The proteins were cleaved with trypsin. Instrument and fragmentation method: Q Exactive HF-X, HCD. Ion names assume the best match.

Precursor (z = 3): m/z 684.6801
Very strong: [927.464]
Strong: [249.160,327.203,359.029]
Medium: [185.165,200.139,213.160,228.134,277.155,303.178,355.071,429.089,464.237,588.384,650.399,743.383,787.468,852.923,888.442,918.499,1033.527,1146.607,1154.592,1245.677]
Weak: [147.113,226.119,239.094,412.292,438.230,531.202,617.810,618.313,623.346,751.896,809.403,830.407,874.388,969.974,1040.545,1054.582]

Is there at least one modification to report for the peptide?
No, none.

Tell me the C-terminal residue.
The residue is lysine (K).

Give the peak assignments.
147.113 (y1), 650.399 (y5), 918.499 (y7), 1033.527 (y8), 1146.607 (y9), 1245.677 (y10), 623.346 (y10^2), 751.896 (y12^2), 809.403 (y13^2), 852.923 (y14^2), 888.442 (y15^2), 969.974 (y16^2), 277.155 (b2), 200.139 (y3-NH3^2), 743.383 (y12-NH3^2), 249.160 (a2)

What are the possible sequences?
LYASDQEVLDMHSFLRK
Conf.: confident, 99%